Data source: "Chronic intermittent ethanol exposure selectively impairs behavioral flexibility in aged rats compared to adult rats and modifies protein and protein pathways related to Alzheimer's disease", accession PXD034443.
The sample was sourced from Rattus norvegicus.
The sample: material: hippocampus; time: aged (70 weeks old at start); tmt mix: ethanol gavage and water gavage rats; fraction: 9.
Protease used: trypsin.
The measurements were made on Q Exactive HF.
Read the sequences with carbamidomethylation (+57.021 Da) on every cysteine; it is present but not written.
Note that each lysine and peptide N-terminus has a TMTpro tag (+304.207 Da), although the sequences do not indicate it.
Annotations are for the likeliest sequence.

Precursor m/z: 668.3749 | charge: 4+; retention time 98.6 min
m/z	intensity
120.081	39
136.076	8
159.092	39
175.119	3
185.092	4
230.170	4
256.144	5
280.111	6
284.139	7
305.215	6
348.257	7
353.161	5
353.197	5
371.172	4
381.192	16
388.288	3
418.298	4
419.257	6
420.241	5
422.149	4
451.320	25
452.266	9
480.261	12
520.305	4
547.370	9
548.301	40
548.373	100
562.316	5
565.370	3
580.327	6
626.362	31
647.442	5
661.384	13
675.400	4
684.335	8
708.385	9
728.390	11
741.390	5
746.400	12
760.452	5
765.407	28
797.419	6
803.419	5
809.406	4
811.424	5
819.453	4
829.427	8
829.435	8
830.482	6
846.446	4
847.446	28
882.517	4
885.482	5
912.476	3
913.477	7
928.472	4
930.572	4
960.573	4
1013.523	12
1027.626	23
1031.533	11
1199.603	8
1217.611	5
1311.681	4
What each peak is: 451.320 y1, 548.373 y2, 647.442 y3, 930.572 y5, 1027.626 y6, 419.257 b1, 548.301 b2, 746.400 b4, 847.446 b5, 1031.533 b7, 1217.611 b8, 728.390 b4-H2O, 829.435 b5-H2O, 1013.523 b7-H2O, 1199.603 b8-H2O, 520.305 a2, 819.453 a5, 185.092 internal-PS, 256.144 internal-PW-CO, 284.139 internal-PW, 353.161 internal-PSW-H2O, 371.172 internal-PSW, 381.192 internal-PPW, 480.261 internal-PPWV, 684.335 internal-PSWLAE, 159.092 Imm-W, 305.215 whole tag
Candidate sequences:
  NEPTTPSWLAEIPPWVPK (secure)
Modified residues: only the fixed ones
Elemental formula: C114[13C]14H194N24[15N]4O33
Calculated monoisotopic mass: 2669.4714 Da
Precursor mass error: -0.3 ppm
Matched intensity: 59%
Residues the ladder does not order: P3-T4, P6-S7, L9-I12, P14-W15